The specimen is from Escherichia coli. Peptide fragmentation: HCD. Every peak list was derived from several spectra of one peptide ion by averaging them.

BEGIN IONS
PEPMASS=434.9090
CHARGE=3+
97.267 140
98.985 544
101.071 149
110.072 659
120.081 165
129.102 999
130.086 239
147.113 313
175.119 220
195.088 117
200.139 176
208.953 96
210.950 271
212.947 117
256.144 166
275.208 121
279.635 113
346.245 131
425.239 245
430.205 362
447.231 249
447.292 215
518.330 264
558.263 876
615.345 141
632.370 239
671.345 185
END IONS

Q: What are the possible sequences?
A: DRSAQLNATAKK
Conf.: 99%

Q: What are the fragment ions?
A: 129.102 = y1-H2O | 558.263 = b5 | 430.205 = b4 | 147.113 = y1 | 518.330 = y5 | 130.086 = y1-NH3 | 632.370 = y6 | 447.292 = y4 | 671.345 = b6 | 200.139 = int. AK | 101.071 = imm Q | 615.345 = y6-NH3 | 346.245 = y3 | 275.208 = y2 | 279.635 = b5(2+)

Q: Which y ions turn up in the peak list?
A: y1, y2, y3, y4, y5 and y6.

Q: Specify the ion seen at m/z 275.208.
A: The peak at m/z 275.208 comes from y2, that is, the last 2 residues (KK), charge 1+.